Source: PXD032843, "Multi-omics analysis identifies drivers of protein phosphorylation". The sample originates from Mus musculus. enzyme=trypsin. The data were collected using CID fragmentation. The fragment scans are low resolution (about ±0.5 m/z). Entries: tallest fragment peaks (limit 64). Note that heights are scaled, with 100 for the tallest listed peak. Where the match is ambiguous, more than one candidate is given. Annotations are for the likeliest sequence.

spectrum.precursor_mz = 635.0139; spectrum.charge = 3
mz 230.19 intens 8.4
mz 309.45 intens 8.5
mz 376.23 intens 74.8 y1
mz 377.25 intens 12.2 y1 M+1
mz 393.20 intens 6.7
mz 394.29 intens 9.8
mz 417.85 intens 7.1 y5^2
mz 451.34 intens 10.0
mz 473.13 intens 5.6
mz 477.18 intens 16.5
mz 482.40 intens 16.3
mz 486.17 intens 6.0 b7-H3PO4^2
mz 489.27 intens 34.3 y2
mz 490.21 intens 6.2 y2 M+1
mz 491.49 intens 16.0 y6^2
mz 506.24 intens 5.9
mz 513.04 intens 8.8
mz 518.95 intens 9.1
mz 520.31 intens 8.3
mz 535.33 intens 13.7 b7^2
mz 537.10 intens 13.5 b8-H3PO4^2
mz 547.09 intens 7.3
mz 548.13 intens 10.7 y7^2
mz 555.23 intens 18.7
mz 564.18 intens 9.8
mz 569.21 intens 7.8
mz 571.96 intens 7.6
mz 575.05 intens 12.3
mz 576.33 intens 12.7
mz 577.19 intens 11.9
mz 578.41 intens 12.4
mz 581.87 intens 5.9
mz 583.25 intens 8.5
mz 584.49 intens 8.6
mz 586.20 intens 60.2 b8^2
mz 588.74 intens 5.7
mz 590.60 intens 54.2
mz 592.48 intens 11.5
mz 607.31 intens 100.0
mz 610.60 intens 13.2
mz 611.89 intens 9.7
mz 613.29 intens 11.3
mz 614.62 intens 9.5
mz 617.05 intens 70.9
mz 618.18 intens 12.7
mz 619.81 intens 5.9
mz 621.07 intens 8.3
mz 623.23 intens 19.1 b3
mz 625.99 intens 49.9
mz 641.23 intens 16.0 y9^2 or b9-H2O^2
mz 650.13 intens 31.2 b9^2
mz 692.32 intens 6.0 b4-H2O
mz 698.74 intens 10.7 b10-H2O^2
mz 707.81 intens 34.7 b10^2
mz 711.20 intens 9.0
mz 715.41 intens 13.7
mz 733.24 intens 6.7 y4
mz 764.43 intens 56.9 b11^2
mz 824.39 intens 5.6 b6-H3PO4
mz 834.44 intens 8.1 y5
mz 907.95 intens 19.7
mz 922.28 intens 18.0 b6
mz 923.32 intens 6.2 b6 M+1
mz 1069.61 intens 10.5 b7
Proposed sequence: (tmt)-IIS(ph)SVIM(ox)TEDIK(tmt)
Confidence: 70%
Also possible: (tmt)-IISS(ph)VIM(ox)TEDIK(tmt) [30%]
Species: Mus musculus